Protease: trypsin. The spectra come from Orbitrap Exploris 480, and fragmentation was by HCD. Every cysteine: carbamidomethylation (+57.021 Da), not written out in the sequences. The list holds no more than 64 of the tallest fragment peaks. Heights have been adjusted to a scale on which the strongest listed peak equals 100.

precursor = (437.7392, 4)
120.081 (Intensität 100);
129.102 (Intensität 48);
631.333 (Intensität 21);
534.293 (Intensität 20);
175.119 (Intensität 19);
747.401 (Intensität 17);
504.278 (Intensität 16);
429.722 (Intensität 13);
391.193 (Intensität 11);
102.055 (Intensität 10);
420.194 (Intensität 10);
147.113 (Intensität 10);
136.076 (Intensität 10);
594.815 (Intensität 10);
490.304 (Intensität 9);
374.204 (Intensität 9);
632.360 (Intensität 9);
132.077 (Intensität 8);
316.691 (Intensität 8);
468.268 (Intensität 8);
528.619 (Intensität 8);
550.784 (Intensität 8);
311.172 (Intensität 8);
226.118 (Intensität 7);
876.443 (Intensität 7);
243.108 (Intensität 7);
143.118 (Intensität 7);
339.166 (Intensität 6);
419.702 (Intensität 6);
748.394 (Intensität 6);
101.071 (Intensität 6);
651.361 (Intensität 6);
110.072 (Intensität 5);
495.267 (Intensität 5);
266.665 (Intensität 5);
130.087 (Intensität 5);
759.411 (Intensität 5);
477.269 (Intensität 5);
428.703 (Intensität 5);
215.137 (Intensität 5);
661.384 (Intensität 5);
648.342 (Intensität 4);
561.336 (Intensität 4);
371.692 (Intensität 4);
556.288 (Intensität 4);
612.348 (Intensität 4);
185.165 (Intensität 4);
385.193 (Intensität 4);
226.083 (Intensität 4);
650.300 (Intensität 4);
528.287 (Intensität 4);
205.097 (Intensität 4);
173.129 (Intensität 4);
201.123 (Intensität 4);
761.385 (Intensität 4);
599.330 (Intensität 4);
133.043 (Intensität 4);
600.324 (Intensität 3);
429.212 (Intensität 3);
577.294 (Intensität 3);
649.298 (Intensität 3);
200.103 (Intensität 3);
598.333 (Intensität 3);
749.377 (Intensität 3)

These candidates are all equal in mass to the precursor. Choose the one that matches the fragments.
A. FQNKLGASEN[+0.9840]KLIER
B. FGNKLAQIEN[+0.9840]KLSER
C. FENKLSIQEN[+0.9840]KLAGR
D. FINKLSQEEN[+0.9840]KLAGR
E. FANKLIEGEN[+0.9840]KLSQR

Choice B (FGNKLAQIEN[+0.9840]KLSER).

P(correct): 99%
Marked peaks: 175.119 y1, 391.193 y3, 504.278 y4, 316.691 y5 2+, 747.401 y6, 374.204 y6 2+, 876.443 y7, 495.267 y8 2+, 594.815 y10 2+, 651.361 y11 2+, 477.269 y12 3+, 534.293 y14 3+, 205.097 b2, 759.411 b7, 429.722 y7-H2O 2+, 550.784 y9-NH3 2+, 173.129 internal LS-CO, 200.103 internal AQ, 201.123 internal LS, 101.071 imm(Q), 102.055 imm(E), 120.081 imm(F)